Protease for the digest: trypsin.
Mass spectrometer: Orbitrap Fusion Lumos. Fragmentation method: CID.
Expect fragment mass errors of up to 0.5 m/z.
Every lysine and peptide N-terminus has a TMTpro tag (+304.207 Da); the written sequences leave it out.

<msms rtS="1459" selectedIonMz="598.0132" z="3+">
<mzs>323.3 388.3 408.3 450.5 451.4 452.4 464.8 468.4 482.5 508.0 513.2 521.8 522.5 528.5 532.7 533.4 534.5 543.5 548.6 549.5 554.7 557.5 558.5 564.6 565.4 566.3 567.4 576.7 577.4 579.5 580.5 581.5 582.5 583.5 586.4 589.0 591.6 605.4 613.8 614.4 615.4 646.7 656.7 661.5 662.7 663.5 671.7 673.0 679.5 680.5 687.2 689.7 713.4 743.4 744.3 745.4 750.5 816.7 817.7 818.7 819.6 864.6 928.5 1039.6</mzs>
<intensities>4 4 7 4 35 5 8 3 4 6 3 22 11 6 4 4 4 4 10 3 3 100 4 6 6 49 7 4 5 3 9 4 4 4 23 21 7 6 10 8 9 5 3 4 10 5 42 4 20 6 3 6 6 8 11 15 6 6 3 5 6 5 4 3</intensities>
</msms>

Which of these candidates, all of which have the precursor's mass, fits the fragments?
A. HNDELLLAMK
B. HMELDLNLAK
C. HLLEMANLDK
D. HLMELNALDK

HLMELNALDK, choice D. Compare the matched b and y ions: 4 for A, 5 for B, 9 for C and 12 for D.

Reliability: 99%
Ions assigned: 557.5 [b7 2+] | 566.3 [y2] | 671.7 [b9 2+] | 451.4 [y1] | 521.8 [b6 2+] | 679.5 [y3] | 613.8 [b8 2+] | 548.6 [b7-H2O 2+ or y2-H2O] | 567.4 [y2 iso1] | 750.5 [y4] | 680.5 [y3 iso1] | 864.6 [y5] | 452.4 [y1 iso1] | 928.5 [b5] | 661.5 [y3-H2O]